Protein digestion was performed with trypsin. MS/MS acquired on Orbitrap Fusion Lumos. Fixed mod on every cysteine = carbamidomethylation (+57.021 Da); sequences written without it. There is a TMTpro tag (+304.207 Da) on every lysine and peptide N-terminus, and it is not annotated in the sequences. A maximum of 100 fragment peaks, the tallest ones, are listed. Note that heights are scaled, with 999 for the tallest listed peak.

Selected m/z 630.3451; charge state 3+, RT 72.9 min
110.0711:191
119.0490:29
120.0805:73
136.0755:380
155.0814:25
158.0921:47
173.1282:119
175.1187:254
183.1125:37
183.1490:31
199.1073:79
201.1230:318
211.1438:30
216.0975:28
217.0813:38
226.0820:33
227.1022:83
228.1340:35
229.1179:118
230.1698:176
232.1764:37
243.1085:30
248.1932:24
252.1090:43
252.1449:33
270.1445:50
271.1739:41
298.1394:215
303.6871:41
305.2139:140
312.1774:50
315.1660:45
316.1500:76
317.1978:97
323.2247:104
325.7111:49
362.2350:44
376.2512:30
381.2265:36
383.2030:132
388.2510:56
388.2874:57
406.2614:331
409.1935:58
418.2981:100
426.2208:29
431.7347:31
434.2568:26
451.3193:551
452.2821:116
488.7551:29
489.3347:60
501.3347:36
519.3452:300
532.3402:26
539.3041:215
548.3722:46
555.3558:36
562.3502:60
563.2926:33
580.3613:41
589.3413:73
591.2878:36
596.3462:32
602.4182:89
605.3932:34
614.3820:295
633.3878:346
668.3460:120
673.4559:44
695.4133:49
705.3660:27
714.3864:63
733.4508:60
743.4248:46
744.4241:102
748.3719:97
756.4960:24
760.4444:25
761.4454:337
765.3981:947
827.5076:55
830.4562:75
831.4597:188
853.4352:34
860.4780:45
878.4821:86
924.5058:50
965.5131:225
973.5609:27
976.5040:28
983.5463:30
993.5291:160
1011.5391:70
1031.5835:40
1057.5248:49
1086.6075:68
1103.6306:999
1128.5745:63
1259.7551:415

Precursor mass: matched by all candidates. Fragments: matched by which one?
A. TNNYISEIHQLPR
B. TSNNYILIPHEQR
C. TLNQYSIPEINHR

Final answer: C, TLNQYSIPEINHR.

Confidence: 0.99
Peaks accounted for:
mz,ion
110.07,H immonium
136.08,Y immonium
158.09,y1-NH3
173.13,int SI-CO
175.12,y1
183.11,int SI-H2O
183.15,int IP-CO
199.11,int PE-CO
201.12,int SI
211.14,int IP
227.10,int PE
228.13,int LN
243.11,int NQ
252.11,int NH
305.21,cleaved tag
312.18,y2
383.20,y6(2+)
406.26,b1
409.19,y3-NH3
426.22,y3
501.33,b2-H2O
519.35,b2
539.30,y4
591.29,int PEINH
605.39,a3
633.39,b3
668.35,y5
733.45,a4
744.42,b4-NH3
748.37,y6-NH3
761.45,b4
765.40,y6
860.48,y7-H2O
878.48,y7
924.51,b5
965.51,y8
983.55,a6
993.53,b6-H2O
1011.54,b6
1128.57,y9